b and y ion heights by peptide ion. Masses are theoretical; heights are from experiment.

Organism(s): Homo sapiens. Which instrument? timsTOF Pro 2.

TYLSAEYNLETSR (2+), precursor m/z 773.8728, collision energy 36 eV
(262.151, 52) = y2
(265.118, 60) = b2
(363.199, 39) = y3
(378.202, 100) = b3
(465.234, 100) = b4
(492.241, 69) = y4
(536.271, 43) = b5
(605.325, 35) = y5
(665.314, 49) = b6
(719.368, 55) = y6
(828.377, 29) = b7
(882.432, 64) = y7
(942.420, 47) = b8
(1011.474, 55) = y8
(1055.504, 40) = b9
(1082.511, 86) = y9
(1169.543, 8) = y10
(1184.547, 17) = b10
(1282.627, 45) = y11
(1285.595, 20) = b11
(1372.627, 8) = b12

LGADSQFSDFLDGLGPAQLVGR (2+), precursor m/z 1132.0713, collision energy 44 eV
(232.140, 100) = y2
(331.209, 63) = y3
(740.441, 18) = y7
(797.463, 41) = y8
(921.395, 9) = b9
(967.568, 27) = y10
(1068.463, 71) = b10
(1181.547, 19) = b11
(1457.775, 43) = y14

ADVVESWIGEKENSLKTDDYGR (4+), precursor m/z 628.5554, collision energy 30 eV
(286.140, 85) = b3
(395.204, 20) = y3
(484.246, 49) = y8^2
(510.231, 31) = y4
(527.762, 30) = y9^2
(584.783, 46) = y10^2
(625.258, 21) = y5
(713.352, 47) = y12^2
(726.305, 33) = y6
(777.873, 53) = y13^2
(787.362, 82) = b7
(806.384, 96) = y14^2
(854.400, 45) = y7
(862.926, 59) = y15^2
(893.455, 45) = b16^2
(955.966, 62) = y16^2
(967.484, 28) = y8
(999.482, 100) = y17^2
(1064.003, 56) = y18^2
(1113.537, 37) = y19^2
(1168.559, 31) = y10

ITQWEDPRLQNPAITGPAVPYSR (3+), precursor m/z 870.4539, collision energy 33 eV
(343.198, 26) = b3
(395.216, 31) = y7^2
(423.727, 18) = y8^2
(425.214, 9) = y3
(474.251, 42) = y9^2
(522.267, 59) = y4
(529.277, 33) = b4
(530.793, 18) = y10^2
(614.838, 26) = y12^2
(621.336, 14) = y5
(634.325, 21) = b10^2
(658.320, 21) = b5
(671.859, 24) = y13^2
(691.347, 19) = b11^2
(692.373, 9) = y6
(739.873, 30) = b12^2
(773.346, 44) = b6
(775.392, 100) = b13^2
(789.425, 62) = y7
(792.431, 22) = y15^2
(831.934, 40) = b14^2
(846.447, 51) = y8
(870.399, 36) = b7
(870.481, 32) = y16^2
(882.457, 39) = b15^2
(910.968, 30) = b16^2
(919.008, 31) = y17^2
(947.495, 45) = y9
(976.521, 24) = y18^2
(995.013, 4) = b18^2
(1041.042, 21) = y19^2
(1044.547, 33) = b19^2
(1060.579, 15) = y10
(1131.616, 27) = y11
(1134.082, 42) = y20^2
(1139.584, 9) = b9
(1198.111, 28) = y21^2
(1228.668, 4) = y12
(1248.635, 29) = y22^2
(1267.643, 22) = b10
(1342.711, 5) = y13
(1381.686, 10) = b11
(1549.776, 5) = b13

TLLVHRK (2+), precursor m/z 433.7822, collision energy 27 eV
(215.139, 7) = b2
(303.214, 7) = y2
(328.223, 4) = b3
(427.292, 8) = b4
(440.273, 24) = y3
(539.341, 47) = y4
(564.350, 2) = b5
(652.425, 100) = y5
(720.452, 1) = b6
(765.509, 7) = y6

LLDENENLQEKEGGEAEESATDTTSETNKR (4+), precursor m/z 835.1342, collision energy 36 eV
(227.175, 69) = b2
(342.202, 36) = b3
(468.741, 44) = y8^2
(471.245, 53) = b4
(576.778, 13) = y10^2
(585.288, 17) = b5
(612.297, 37) = y11^2
(647.347, 37) = y5
(655.813, 31) = y12^2
(714.330, 72) = b6
(720.334, 80) = y13^2
(728.352, 50) = b12^2
(734.379, 39) = y6
(756.862, 39) = b13^2
(784.855, 28) = y14^2
(785.373, 100) = b14^2
(828.373, 38) = b7
(835.427, 28) = y7
(885.413, 50) = b16^2
(913.406, 57) = y17^2
(936.474, 56) = y8
(941.457, 37) = b8
(941.917, 80) = y18^2
(949.934, 50) = b17^2
(1051.501, 8) = y9
(1057.972, 22) = b19^2
(1223.586, 32) = y11
(1326.654, 8) = b11
(1434.142, 37) = y26^2

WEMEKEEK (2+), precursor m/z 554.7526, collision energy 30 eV
(276.155, 14) = y2
(316.129, 17) = b2
(533.293, 22) = y4
(662.336, 17) = y5
(793.376, 100) = y6
(833.350, 16) = b6
(922.419, 11) = y7
(962.392, 17) = b7

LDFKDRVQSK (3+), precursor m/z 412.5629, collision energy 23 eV
(229.118, 5) = b2
(234.145, 7) = y2
(362.203, 12) = y3
(366.704, 8) = y6^2
(430.751, 22) = y7^2
(461.272, 6) = y4
(504.282, 28) = b4
(504.285, 30) = y8^2
(545.288, 7) = b9^2
(561.799, 100) = y9^2
(617.373, 4) = y5
(732.400, 19) = y6
(775.410, 9) = b6
(860.495, 14) = y7
(1007.563, 3) = y8

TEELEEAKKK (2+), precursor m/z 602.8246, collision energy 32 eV
(231.098, 40) = b2
(275.208, 38) = y2
(360.140, 51) = b3
(403.303, 19) = y3
(473.224, 21) = b4
(474.340, 46) = y4
(602.267, 39) = b5
(603.382, 21) = y5
(731.309, 29) = b6
(732.425, 88) = y6
(802.346, 13) = b7
(845.509, 62) = y7
(930.441, 35) = b8
(974.552, 100) = y8
(1058.536, 25) = b9

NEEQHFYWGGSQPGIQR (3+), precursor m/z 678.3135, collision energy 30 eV
(373.135, 11) = b3
(416.262, 30) = y3
(450.238, 56) = y9^2
(570.336, 12) = y5
(596.246, 100) = b9^2
(624.757, 93) = b10^2
(668.273, 88) = b11^2
(698.394, 26) = y6
(732.302, 58) = b12^2
(766.873, 39) = y13^2
(785.321, 53) = b6
(785.426, 58) = y7
(842.448, 63) = y8
(899.469, 46) = y9
(948.385, 64) = b7
(1085.549, 60) = y10
(1191.485, 11) = b9
(1335.539, 23) = b11

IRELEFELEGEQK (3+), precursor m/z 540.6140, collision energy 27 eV
(270.192, 14) = b2
(275.171, 41) = y2
(352.185, 35) = y6^2
(394.719, 34) = b6^2
(399.235, 14) = b3
(404.214, 13) = y3
(459.240, 26) = b7^2
(461.235, 48) = y4
(512.319, 45) = b4
(515.782, 26) = b8^2
(590.278, 100) = y5
(641.362, 55) = b5
(703.362, 52) = y6
(753.875, 32) = y12^2
(788.430, 36) = b6
(832.405, 20) = y7
(917.473, 32) = b7
(979.473, 18) = y8
(1030.557, 20) = b8
(1108.516, 4) = y9
(1159.599, 12) = b9

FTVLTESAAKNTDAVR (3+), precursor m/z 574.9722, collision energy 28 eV
(249.123, 22) = b2
(274.187, 24) = y2
(345.224, 17) = y3
(348.192, 9) = b3
(437.741, 16) = y8^2
(460.251, 8) = y4
(461.276, 18) = b4
(516.775, 19) = y10^2
(524.787, 27) = b10^2
(561.299, 20) = y5
(562.324, 13) = b5
(581.297, 30) = y11^2
(581.809, 26) = b11^2
(631.820, 70) = y12^2
(632.333, 19) = b12^2
(675.342, 20) = y6
(688.362, 91) = y13^2
(689.846, 28) = b13^2
(691.366, 15) = b6
(737.897, 100) = y14^2
(778.398, 16) = b7
(788.420, 66) = y15^2
(803.437, 14) = y7
(874.474, 20) = y8
(945.511, 18) = y9
(1032.543, 12) = y10
(1161.586, 3) = y11
(1162.610, 13) = b11
(1262.634, 9) = y12
(1263.658, 8) = b12
(1375.718, 13) = y13